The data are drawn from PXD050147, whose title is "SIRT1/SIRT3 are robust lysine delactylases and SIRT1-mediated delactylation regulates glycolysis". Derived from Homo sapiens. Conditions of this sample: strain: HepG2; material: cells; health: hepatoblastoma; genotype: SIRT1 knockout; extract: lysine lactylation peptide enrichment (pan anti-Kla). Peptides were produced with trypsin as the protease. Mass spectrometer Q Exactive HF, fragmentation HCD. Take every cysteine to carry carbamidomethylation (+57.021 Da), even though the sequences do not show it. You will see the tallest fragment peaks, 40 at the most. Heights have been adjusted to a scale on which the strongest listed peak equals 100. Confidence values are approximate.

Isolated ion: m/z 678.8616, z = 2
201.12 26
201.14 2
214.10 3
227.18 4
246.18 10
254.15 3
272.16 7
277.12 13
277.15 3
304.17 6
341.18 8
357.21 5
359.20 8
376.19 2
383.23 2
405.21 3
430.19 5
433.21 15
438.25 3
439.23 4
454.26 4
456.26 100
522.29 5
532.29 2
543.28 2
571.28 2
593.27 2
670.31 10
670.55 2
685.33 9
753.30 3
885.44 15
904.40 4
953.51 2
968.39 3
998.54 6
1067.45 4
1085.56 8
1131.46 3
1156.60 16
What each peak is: 456.26 -> y4+ | 201.12 -> b2+ | 1156.60 -> y10+ | 885.44 -> y7+ | 685.33 -> y6+ | 341.18 -> b4-H2O+ | 1085.56 -> y9+ | 359.20 -> b4+ | 272.16 -> b3+ | 998.54 -> y8+ | 430.19 -> internal K[Lactyl]ND | 454.26 -> b5-H2O+ | 439.23 -> y4-NH3+ | 254.15 -> b3-H2O+ | 438.25 -> y4-H2O+ | 571.28 -> y5+ | 543.28 -> y9++
Likeliest peptide: TVASIK[Lactyl]NDPPSR (probable, 90%)
Mods: lactylation on K6 | Monoisotopic mass: 1355.7045 Da | Mass error: +3.1 ppm | Bond coverage: 7 of 11 | Protein's organism: Homo sapiens